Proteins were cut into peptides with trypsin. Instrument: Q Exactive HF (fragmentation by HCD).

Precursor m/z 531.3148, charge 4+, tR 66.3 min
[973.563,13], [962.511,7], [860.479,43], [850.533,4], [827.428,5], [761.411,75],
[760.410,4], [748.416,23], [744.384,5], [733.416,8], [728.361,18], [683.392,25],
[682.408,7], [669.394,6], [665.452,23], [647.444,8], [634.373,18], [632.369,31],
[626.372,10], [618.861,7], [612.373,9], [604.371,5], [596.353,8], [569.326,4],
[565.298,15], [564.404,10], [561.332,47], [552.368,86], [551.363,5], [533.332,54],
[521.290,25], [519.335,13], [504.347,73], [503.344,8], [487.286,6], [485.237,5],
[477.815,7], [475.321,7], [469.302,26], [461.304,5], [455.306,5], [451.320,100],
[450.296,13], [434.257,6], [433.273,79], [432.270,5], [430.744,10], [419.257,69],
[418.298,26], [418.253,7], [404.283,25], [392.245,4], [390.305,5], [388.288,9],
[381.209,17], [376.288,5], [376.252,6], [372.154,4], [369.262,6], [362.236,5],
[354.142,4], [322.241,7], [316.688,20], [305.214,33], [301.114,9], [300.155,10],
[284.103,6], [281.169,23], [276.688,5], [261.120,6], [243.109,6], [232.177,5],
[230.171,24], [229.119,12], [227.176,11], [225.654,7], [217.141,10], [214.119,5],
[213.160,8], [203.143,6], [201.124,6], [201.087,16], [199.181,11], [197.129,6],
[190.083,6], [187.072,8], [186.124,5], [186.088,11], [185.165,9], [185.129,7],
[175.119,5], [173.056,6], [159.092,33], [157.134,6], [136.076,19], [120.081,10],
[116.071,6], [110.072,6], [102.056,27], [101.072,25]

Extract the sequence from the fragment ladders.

For the precursor at m/z 531.3148 in charge state 4+, the neutral mass is 2121.230 Da.

The y ions, taken from the C-terminus, build up from water plus a proton (19.018):
y1 451.320: +432.302 = K(+304.21)
y2 552.368: +101.048 = T
y3 665.452: +113.084 = L/I
y5 850.533: +185.081 = a gap that could be A + N, or G + Q
Subtract the last y ion from the whole peptide (MH+): 1271.70 = a gap (residues unknown)

b series from the N-terminal end, starting value H+ (1.007):
b1 433.273: +432.266 = Q with the terminal +304.21
b2 561.332: +128.059 = Q
b3 632.369: +71.037 = A
b4 761.411: +129.042 = E
b5 860.479: +99.068 = V
b6 973.563: +113.084 = L/I

The complement of y 850.533 lies 299.15 from b 973.563: a gap that could be L/I + W

These singly charged ions give only part of the sequence: (tmtpro)-QQAEVL[gap 299.15][gap 185.081]LTK(tmtpro). I and L are not distinguished.

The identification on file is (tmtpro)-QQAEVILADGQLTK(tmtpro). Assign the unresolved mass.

299.15: LAD, 299.148 by calculation
185.081: GQ, 185.080 by calculation
Peptide mass: 2121.229 Da (calculated).

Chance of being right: 0.99
Peak identities: imm(Q) 101.072 | imm(E) 102.056 | y2²⁺ 276.688 | internal AEV 300.155 | internal DGQ 301.114 | whole tag 305.214 | internal ADGQ 372.154 | b1 433.273 | y1 451.320 | a2 533.332 | y2 552.368 | b2 561.332 | a3 604.371 | b3 632.369 | y3-H2O 647.444 | y3 665.452 | a4 733.416 | b4-NH3 744.384 | b4 761.411 | y5 850.533 | b5 860.479 | b6 973.563